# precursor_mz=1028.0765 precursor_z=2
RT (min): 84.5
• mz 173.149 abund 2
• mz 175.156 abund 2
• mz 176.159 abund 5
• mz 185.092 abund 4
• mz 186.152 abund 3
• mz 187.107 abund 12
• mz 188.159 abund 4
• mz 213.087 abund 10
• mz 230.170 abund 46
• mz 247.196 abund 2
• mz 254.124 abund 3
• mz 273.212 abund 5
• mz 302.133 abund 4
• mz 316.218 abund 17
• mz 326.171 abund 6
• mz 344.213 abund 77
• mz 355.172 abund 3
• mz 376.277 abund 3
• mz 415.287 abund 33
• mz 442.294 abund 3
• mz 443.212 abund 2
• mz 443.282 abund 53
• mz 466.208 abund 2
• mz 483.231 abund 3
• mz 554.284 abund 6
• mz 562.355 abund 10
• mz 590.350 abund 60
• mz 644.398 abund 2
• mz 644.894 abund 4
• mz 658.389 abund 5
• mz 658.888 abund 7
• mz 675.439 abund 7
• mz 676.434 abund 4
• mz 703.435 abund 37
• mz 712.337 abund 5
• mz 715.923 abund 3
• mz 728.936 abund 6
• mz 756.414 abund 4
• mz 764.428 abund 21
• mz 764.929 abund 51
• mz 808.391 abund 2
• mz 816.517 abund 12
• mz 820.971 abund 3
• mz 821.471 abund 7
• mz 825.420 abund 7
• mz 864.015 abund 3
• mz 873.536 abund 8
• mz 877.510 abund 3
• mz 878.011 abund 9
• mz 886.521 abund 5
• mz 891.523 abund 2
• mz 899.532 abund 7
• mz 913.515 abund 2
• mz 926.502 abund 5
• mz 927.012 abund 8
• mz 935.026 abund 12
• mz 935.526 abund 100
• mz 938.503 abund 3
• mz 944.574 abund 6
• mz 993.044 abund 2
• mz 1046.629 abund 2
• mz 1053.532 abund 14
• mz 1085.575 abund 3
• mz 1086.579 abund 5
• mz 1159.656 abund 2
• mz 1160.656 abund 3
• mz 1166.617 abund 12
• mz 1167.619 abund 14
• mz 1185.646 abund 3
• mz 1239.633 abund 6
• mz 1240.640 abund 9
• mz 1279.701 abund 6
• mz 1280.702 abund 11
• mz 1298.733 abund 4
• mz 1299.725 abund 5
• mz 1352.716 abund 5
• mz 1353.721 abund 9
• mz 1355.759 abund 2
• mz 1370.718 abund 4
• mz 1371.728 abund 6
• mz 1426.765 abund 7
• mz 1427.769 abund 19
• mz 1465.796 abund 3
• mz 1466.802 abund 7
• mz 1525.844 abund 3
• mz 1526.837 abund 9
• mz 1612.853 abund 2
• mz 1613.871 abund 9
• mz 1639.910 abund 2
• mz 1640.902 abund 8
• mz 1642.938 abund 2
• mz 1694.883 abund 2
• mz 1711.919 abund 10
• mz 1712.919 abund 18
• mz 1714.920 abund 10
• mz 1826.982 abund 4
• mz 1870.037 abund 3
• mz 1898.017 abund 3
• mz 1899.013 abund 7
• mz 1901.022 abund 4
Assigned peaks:
y2 187.107
y3 302.133
y12 1239.633
y13 1352.716
y14 1465.796
y15 1612.853
y16 1711.919
b1 344.213
b2 443.282
b3 590.350
b4 703.435
b5 816.517
b6 873.536
b7 944.574
b9 1159.656
b10^2 658.389
b12^2 764.428
b13^2 820.971
b14^2 877.510
b15^2 935.026
b10-NH3 1298.733
b15-NH3^2 926.502
a1 316.218
a2 415.287
a3 562.355
a4 675.439
internal-PD-CO 185.092
internal-PD 213.087
internal-PDI 326.171
internal-NRPD 483.231
internal-PDIID 554.284
whole tag 230.170
b10^2+i 658.888
b15-NH3^2+i 927.012
b9+i 1160.656
b10-NH3+i 1299.725
y16+i 1712.919
Possible identities:
#1 (+229.16)-NVFIIGATNRPDIIDPA (confidence 0.99)
PTMs: a TMT 6/10/11-plex tag on the N-terminus
Elemental formula: C90[13C]4H152N23[15N]O27
Calculated monoisotopic mass: 2054.1363 Da
Precursor mass error: +1.0 ppm
Bond coverage: 13 of 16
Protein's organism: Homo sapiens
Measured neutral mass: 2054.138 Da
Cleavage: one end was not made by the enzyme
Stretches of unproven order: T8-N9, P11-D12, P16-A17

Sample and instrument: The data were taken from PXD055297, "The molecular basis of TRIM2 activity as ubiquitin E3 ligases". Organisms in this study: Homo sapiens and Mus musculus. Sample conditions: method: TMT isobaric labelling, high pH reversed-phase fractionation, nanoLC-MS/MS DDA; fraction: fraction 3. Protease: trypsin. Fragmentation technique: HCD.